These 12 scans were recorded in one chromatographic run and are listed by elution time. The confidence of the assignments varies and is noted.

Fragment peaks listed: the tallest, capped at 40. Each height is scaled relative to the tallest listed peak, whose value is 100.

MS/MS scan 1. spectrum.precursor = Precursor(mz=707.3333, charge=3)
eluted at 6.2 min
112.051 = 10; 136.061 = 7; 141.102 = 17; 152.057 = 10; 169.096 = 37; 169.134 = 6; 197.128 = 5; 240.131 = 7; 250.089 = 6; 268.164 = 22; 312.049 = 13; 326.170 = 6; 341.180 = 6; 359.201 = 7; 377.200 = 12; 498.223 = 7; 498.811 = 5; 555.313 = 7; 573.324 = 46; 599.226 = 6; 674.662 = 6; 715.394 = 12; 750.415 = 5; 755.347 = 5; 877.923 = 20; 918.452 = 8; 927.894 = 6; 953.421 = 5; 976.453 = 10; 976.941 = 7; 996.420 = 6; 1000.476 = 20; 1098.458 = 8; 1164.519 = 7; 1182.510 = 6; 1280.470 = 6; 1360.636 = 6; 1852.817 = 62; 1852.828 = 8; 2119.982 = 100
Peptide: PAVPAAEEEKSS[+79.9663]EAAPVETK
Match confidence: about even, 50%
Runners-up: PAVPAAEEEKS[+79.9663]SEAAPVETK [about even, 40%]
Marked peaks (best match): 141.102 [a2] | 169.096 [b2] | 169.134 [internal VP-28] | 197.128 [internal VP] | 240.131 [internal PAA] | 268.164 [b3] | 326.170 [internal PVE] | 377.200 [y3] | 555.313 [y5-18] | 573.324 [y5] | 674.662 [prec-98^3] | 715.394 [y7] | 877.923 [y17-98^2] | 927.894 [b18-18^2] | 976.453 [y18^2] | 1000.476 [y10-98] | 1098.458 [y10] | 1852.817 [y17]

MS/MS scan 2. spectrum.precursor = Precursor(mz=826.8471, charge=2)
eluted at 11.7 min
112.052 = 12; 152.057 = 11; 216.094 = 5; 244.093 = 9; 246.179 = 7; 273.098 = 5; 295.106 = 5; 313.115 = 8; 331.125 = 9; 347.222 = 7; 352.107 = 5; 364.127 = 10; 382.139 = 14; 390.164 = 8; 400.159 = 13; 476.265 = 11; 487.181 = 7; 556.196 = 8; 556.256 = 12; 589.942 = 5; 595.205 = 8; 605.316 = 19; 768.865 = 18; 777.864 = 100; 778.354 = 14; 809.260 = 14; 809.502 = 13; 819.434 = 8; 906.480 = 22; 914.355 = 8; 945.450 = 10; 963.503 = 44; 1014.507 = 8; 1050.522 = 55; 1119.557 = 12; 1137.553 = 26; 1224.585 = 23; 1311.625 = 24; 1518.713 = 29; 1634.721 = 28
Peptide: S[+79.9663]SSSSSSGSTLEETVK
Match confidence: about even, 45%
Runners-up: SS[+79.9663]SSSSSGSTLEETVK [less likely, 35%]; SSS[+79.9663]SSSSGSTLEETVK [less likely, 20%]
Marked peaks (best match): 244.093 [b3-98] | 246.179 [y2] | 331.125 [b4-98] | 347.222 [y3] | 476.265 [y4] | 605.316 [y5] | 777.864 [prec-98^2] | 819.434 [y7] | 906.480 [y8] | 963.503 [y9] | 1050.522 [y10] | 1119.557 [y11-18] | 1137.553 [y11] | 1224.585 [y12] | 1311.625 [y13]

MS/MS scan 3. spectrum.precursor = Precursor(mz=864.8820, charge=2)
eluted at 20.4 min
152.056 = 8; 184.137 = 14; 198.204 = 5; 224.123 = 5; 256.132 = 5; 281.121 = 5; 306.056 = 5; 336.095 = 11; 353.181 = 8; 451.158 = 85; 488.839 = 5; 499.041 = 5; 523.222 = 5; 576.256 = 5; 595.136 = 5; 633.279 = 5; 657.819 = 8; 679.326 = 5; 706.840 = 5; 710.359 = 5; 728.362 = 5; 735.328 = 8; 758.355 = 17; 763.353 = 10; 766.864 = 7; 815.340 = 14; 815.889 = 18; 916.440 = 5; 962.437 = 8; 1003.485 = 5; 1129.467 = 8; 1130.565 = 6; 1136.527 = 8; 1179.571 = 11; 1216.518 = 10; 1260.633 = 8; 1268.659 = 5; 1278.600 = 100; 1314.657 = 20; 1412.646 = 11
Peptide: AASSPVSGAADHQVPAS[+79.9663]P
Match confidence: highly likely, 90%
Precursor error: -1.2 ppm
Residues the ladder does not order: A1-S4, P5-V6, G8-A9, A10-D11, H12-V14, P15-P18
Marked peaks: 256.132 [y3-98] | 336.095 [y3-18] | 353.181 [y4-98] | 451.158 [y4] | 657.819 [y14-98^2] | 679.326 [b15-18^2] | 710.359 [b9-18] | 728.362 [b9] | 758.355 [b17-98^2] | 815.340 [y7] | 815.889 [prec-98^2] | 1129.467 [y11] | 1216.518 [y12] | 1278.600 [b14] | 1314.657 [y14-98] | 1412.646 [y14]

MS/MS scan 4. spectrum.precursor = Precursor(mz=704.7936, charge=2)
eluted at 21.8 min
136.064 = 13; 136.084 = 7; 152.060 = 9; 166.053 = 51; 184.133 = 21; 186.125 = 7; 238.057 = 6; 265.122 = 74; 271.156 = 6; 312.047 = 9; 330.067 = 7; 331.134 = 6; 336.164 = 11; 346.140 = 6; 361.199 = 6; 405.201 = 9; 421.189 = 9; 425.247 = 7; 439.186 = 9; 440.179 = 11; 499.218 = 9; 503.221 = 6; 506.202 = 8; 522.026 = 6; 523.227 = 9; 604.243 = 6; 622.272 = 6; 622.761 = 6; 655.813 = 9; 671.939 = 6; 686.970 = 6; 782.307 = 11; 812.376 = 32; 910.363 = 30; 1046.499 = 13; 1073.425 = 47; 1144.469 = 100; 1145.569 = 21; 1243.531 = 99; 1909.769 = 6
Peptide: KGS[+79.9663]GLSGDQYAVM[+15.9949]
Match confidence: highly likely, 95%
Precursor error: -1.1 ppm
Residues the ladder does not order: K1-G2, S3-L5, S6-D8
Marked peaks: 166.053 [y1] | 186.125 [b2] | 265.122 [y2] | 336.164 [y3] | 425.247 [b5-98] | 499.218 [y4] | 506.202 [b5-17] | 523.227 [b5] | 622.272 [b12^2] | 655.813 [prec-98^2] | 782.307 [b8] | 812.376 [b9-98] | 910.363 [b9] | 1046.499 [b11-98] | 1073.425 [b10] | 1144.469 [b11] | 1145.569 [b12-98] | 1243.531 [b12]

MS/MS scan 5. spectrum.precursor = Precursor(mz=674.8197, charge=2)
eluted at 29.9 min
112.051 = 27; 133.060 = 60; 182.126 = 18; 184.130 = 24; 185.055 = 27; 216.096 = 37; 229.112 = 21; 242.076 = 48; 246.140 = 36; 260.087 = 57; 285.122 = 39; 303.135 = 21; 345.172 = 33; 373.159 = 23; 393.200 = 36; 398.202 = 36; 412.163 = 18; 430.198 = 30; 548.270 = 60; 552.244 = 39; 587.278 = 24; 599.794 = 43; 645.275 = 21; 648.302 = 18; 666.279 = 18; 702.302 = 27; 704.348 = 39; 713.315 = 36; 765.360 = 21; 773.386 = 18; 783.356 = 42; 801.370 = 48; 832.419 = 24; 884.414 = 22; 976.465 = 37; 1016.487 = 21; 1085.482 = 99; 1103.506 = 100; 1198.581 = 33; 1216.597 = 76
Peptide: DSGIGSQGVTNSIN
Match confidence: almost certain, 99%
Precursor error: -1.3 ppm
Residues the ladder does not order: D1-G3, T10-S12
Marked peaks: 133.060 [y1] | 185.055 [b2-18] | 216.096 [internal SQ] | 242.076 [b3-18] | 246.140 [y2] | 260.087 [b3] | 430.198 [b5] | 548.270 [y5] | 645.275 [b7] | 702.302 [b8] | 704.348 [y7] | 783.356 [b9-18] | 801.370 [b9] | 832.419 [y8] | 884.414 [b10-18] | 976.465 [y10] | 1085.482 [b12-18] | 1103.506 [b12] | 1198.581 [b13-18] | 1216.597 [b13]

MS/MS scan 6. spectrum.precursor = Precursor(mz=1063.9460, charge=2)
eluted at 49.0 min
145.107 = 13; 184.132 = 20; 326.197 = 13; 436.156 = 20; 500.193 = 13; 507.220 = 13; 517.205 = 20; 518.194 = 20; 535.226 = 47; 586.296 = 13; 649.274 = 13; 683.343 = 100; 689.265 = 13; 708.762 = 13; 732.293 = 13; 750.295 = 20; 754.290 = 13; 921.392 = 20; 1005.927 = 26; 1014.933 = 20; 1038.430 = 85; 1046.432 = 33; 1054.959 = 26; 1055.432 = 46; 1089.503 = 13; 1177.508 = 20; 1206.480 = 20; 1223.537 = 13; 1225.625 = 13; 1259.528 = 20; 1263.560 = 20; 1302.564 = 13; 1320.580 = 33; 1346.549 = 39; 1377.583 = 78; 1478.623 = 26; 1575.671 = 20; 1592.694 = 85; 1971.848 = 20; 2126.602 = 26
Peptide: SSM[+15.9949]NVNTGGGPASTSPPY[+79.9663]GIH
Match confidence: more likely than not, 65%
Runners-up: SSM[+15.9949]NVNTGGGPASTS[+79.9663]PPYGIH [less likely, 20%]
Marked peaks (best match): 436.156 [b4] | 518.194 [b5-17] | 535.226 [b5] | 649.274 [b6] | 921.392 [b10] | 1038.430 [y9] | 1054.959 [prec-18^2] | 1055.432 [prec-17^2] | 1259.528 [b14-18] | 1263.560 [y12] | 1302.564 [y13-18] | 1320.580 [y13] | 1377.583 [y14] | 1575.671 [y16-17] | 1592.694 [y16] | 1971.848 [b20]

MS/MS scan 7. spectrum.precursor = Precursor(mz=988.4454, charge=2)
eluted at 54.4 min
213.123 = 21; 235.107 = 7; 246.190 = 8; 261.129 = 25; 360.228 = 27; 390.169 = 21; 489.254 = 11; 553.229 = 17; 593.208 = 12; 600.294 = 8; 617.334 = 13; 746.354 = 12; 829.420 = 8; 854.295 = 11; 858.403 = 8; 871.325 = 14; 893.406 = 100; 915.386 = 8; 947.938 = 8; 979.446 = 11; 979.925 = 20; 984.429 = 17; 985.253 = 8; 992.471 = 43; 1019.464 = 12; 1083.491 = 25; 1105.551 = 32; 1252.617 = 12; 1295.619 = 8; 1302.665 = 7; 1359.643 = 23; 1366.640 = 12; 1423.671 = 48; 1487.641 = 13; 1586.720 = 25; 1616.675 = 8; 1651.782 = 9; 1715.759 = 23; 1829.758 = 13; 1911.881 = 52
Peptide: LM[+15.9949]EYGNMLVM[+31.9898]EQENVK
Match confidence: about even, 50%
Runners-up: LM[+15.9949]EYGNM[+31.9898]LVMEQENVK [about even, 40%]
Marked peaks (best match): 261.129 [b2] | 360.228 [y3] | 390.169 [b3] | 553.229 [b4] | 600.294 [y5-17] | 617.334 [y5] | 746.354 [y6] | 979.446 [prec-18^2] | 979.925 [prec-17^2] | 1366.640 [y11] | 1423.671 [y12] | 1487.641 [b12] | 1586.720 [y13] | 1616.675 [b13] | 1715.759 [y14] | 1829.758 [b15]

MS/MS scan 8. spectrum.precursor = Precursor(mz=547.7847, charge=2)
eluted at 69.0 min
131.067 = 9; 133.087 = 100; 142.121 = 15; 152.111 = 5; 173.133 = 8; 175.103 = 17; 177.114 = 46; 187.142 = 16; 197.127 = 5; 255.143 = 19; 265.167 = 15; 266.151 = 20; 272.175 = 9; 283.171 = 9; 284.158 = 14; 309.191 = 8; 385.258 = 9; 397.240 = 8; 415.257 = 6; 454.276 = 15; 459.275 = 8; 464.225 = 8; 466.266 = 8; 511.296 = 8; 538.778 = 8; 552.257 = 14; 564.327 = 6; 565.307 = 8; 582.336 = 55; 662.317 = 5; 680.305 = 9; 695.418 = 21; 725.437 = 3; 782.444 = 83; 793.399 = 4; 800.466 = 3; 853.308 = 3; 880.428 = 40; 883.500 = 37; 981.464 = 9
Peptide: LTSLQS[+79.9663]LPR
Match confidence: almost certain, 99%
Precursor error: +1.4 ppm
Residues the ladder does not order: P8-R9
Marked peaks: 187.142 [a2] | 197.127 [b2-18] | 255.143 [y2-17] | 272.175 [y2] | 284.158 [b3-18] | 385.258 [y3] | 397.240 [b4-18] | 415.257 [b4] | 454.276 [y4-98] | 538.778 [prec-18^2] | 552.257 [y4] | 582.336 [y5-98] | 680.305 [y5] | 695.418 [y6-98] | 782.444 [y7-98] | 793.399 [y6] | 880.428 [y7] | 883.500 [y8-98] | 981.464 [y8]

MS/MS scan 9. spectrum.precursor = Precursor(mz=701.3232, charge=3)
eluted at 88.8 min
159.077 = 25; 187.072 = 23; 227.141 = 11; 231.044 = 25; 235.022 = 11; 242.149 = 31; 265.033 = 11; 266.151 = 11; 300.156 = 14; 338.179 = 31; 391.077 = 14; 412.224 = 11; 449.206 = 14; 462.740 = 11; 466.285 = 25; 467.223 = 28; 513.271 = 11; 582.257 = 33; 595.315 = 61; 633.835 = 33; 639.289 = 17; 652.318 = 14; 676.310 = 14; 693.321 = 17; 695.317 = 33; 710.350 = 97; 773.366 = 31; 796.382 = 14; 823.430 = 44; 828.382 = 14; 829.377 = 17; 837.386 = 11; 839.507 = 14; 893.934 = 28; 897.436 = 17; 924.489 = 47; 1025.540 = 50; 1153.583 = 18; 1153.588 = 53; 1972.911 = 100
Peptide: GELQC[+305.0682]IGATTLDEYRK
Match confidence: more likely than not, 70%
Runners-up: GELQC[+305.0682]IGATTIDEYRK [less likely, 20%]
Marked peaks (best match): 159.077 [a2] | 187.072 [b2] | 242.149 [internal LQ] | 300.156 [b3] | 412.224 [y6^2] | 462.740 [y7^2] | 466.285 [y3] | 513.271 [y8^2] | 595.315 [y4] | 633.835 [y11^2] | 693.321 [y5-17] | 695.317 [prec-18^3] | 710.350 [y5] | 823.430 [y6] | 829.377 [y12-17^2] | 924.489 [y7] | 1025.540 [y8] | 1153.583 [y10]

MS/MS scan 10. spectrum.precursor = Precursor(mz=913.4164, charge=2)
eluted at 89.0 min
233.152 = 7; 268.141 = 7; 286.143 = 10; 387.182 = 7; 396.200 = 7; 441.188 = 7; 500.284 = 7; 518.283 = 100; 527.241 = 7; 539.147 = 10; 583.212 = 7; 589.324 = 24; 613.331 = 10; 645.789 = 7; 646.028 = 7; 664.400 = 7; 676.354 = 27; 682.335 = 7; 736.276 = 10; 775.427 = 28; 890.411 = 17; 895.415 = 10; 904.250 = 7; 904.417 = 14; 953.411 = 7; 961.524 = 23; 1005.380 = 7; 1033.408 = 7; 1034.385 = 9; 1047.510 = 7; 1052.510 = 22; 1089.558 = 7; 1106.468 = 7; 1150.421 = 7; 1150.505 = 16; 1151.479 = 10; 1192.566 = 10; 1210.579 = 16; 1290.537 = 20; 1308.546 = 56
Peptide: DNQT[+79.9663]PTQSVVSAPTSTL
Match confidence: highly likely, 95%
Precursor error: +2.2 ppm
Residues the ladder does not order: D1-T4, P5-T6, S8-V9, P13-S15, T16-L17
Marked peaks: 233.152 [y2] | 286.143 [internal PTS] | 518.283 [y5] | 539.147 [b4] | 589.324 [y6] | 676.354 [y7] | 775.427 [y8] | 904.417 [prec-18^2] | 961.524 [y10] | 1033.408 [b9-18] | 1034.385 [b9-17] | 1052.510 [b10-98] | 1089.558 [y11] | 1210.579 [b12-98] | 1290.537 [b12-18] | 1308.546 [b12]

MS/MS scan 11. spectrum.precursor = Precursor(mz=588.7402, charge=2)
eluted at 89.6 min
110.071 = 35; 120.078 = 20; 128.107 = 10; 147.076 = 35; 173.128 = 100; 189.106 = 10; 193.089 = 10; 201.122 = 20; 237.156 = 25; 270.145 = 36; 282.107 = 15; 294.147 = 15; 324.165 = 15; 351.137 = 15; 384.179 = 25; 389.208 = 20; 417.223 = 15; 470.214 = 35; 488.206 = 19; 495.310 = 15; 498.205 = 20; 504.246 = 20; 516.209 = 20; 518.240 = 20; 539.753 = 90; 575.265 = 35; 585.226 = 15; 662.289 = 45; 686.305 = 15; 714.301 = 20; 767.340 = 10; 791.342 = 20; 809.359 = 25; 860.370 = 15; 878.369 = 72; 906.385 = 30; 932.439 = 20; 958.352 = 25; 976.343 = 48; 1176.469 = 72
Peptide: SLS[+79.9663]FSGHSFQ
Match confidence: almost certain, 99%
Precursor error: +0.8 ppm
Residues the ladder does not order: S1-L2, H7-S8
Marked peaks: 110.071 [H immonium] | 120.078 [F immonium] | 147.076 [y1] | 173.128 [a2] | 201.122 [b2] | 270.145 [b3-98] | 294.147 [y2] | 504.246 [b5-98] | 518.240 [y4] | 539.753 [prec-98^2] | 575.265 [y5] | 662.289 [y6] | 791.342 [y7-18] | 809.359 [y7] | 878.369 [y8-98] | 932.439 [b9-98] | 958.352 [y8-18] | 976.343 [y8] | 1176.469 [prec]

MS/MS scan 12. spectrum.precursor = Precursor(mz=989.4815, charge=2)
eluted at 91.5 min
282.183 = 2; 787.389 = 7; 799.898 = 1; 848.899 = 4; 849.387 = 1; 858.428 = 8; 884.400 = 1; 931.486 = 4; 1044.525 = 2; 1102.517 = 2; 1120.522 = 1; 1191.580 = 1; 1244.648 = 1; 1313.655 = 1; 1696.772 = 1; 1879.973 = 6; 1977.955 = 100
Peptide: PLAPSTS[+79.9663]SLSVAPAESEVR
Match confidence: about even, 50%
Runners-up: PLAPS[+79.9663]TSSLSVAPAESEVR [less likely, 25%]; PLAPST[+79.9663]SSLSVAPAESEVR [less likely, 10%]
Marked peaks (best match): 282.183 [b3] | 787.389 [y7] | 799.898 [y16-98^2] | 848.899 [y16^2] | 858.428 [y8] | 884.400 [y17^2] | 1044.525 [y10] | 1102.517 [b11-18] | 1120.522 [b11] | 1191.580 [b12] | 1244.648 [y12] | 1313.655 [y13-98] | 1696.772 [y16] | 1977.955 [prec]

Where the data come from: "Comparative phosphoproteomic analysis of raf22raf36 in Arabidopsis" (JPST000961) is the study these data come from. Source species: Arabidopsis thaliana. Phosphopeptide-enriched protein digests from Arabidopsis plants analysed by LC-MS/MS on a TripleTOF 5600. The protein sample was treated with trypsin for digestion. The mass spectrometer used for acquisition was TripleTOF 5600.